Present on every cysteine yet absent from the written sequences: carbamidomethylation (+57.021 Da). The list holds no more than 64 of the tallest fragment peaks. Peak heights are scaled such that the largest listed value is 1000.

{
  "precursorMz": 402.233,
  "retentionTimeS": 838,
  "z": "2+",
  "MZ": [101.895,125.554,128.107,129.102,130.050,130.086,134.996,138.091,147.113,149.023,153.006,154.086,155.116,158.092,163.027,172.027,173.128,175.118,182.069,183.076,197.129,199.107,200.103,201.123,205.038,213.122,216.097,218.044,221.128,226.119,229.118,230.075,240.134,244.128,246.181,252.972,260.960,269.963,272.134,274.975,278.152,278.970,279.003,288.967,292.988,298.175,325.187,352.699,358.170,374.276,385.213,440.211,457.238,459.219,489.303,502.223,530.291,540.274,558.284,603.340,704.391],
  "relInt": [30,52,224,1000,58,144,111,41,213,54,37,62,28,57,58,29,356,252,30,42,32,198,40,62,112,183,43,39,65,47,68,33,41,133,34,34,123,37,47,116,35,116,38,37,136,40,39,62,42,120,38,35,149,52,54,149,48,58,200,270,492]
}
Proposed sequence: VTNDKVK
ID confidence: 99%
Chemical formula: C34H62N10O12
Theoretical neutral mass: 802.4549 Da
Matched intensity: 51%
Backbone bonds with an ion: 6 of 6
Species: Homo sapiens
Observed mass: 802.451 Da
What each peak is: y(1)-H2O (129.102), y(1)-NH3 (130.086), y(1) (147.113), a(2) (173.128), b(2) (201.123), y(2) (246.181), y(6)++ (352.699), internal-NDK (358.170), y(3) (374.276), internal-NDKV (457.238), internal-TNDK (459.219), y(4) (489.303), a(5) (530.291), b(5)-H2O (540.274), b(5) (558.284), y(5) (603.340), y(6) (704.391)

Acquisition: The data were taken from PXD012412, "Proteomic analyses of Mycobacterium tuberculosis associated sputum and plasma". Organisms in this study: Mycobacterium tuberculosis and Homo sapiens. The sample: material: blood plasma; extract: FASP tryptic digest. The enzyme used for digestion was trypsin. Mass spectrometer Q Exactive, fragmentation HCD.